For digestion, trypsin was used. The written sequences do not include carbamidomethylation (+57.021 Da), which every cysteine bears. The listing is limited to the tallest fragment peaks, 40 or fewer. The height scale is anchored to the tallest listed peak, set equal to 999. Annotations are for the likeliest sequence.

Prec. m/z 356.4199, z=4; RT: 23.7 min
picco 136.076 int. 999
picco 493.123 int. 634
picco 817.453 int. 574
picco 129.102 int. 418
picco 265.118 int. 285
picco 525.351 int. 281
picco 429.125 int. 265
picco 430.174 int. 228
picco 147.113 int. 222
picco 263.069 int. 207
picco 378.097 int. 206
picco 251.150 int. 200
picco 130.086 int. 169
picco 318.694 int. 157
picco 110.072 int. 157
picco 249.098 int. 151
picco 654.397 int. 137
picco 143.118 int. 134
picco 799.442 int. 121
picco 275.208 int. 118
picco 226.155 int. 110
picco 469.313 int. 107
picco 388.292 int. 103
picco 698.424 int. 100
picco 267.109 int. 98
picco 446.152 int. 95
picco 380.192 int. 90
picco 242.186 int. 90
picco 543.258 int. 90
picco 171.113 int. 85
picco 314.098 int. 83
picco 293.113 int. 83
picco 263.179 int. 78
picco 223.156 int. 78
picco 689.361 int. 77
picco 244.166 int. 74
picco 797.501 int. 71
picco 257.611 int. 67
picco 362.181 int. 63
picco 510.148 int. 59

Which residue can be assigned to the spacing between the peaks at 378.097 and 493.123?
That is a gap of 115.026, so it matches aspartate (D) (residue mass 115.027).

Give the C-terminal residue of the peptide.
K (lysine).

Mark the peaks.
[(110.072, "imm(H)"), (129.102, "y1-H2O"), (130.086, "y1-NH3"), (136.076, "imm(Y)"), (147.113, "y1"), (223.156, "int HL-CO"), (242.186, "int LK"), (249.098, "int EH-H2O"), (251.150, "int HL"), (263.069, "b2"), (263.179, "y4 2+"), (265.118, "int YE-CO"), (267.109, "int EH"), (275.208, "y2"), (293.113, "int YE"), (314.098, "b3-CH4SO"), (318.694, "y5-H2O 2+"), (362.181, "int EHL-H2O"), (378.097, "b3"), (380.192, "int EHL"), (388.292, "y3"), (429.125, "b4-CH4SO"), (430.174, "int YEH"), (493.123, "b4"), (525.351, "y4"), (543.258, "int IYEH"), (654.397, "y5"), (799.442, "y6-H2O"), (817.453, "y6")]

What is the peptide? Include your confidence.
M(ox)DDDIYEHLKK (99%)

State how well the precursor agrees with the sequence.
The theoretical value, m/z 356.4197, yields a relative error of +0.6 ppm.

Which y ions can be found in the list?
y1, y2, y3, y4, y5 and y6.

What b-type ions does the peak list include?
b2, b3 and b4.

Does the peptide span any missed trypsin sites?
The count is 1, after K10.